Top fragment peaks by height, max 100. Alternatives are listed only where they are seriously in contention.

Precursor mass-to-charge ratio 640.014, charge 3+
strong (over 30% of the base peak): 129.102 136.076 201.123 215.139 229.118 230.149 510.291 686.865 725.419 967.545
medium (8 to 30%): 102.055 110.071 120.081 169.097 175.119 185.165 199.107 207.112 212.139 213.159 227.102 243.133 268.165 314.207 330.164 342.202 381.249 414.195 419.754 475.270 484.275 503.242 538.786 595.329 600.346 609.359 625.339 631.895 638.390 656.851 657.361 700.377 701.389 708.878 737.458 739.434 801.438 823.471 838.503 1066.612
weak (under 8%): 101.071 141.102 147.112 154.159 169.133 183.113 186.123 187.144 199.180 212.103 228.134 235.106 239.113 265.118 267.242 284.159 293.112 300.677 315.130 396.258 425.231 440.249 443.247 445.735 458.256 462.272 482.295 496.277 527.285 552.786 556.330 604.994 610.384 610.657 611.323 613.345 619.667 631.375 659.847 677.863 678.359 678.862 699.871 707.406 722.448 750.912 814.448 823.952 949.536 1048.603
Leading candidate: DLTKPAVLEVITPTQVR and a calcium ion in place of two protons (+37.947 Da), position not fixed by the fragments
Chance of being right: 90%
Lower-ranked matches: -
What each peak is: 201.123 is a2 | 229.118 is b2 | 725.419 is b7 | 838.503 is b8 | 314.207 is VIT internal | 268.165 is PAV internal | 600.346 is y5 | 175.119 is y1 | 330.164 is b3 | 503.242 is b9^2+ | 381.249 is PAVL internal | 701.389 is y6 | 419.754 is b8^2+ | 700.377 is b13-NH3^2+ M+1 | 552.786 is b10^2+ | 659.847 is b12^2+ | 396.258 is KPAV internal | 300.677 is y5^2+ | 699.871 is b13-NH3^2+ | 101.071 is Q immonium | 707.406 is b7-H2O | 458.256 is b4 | 440.249 is b4-H2O

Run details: Proteins were cut into peptides with trypsin. Instrument: Q Exactive HF, HCD.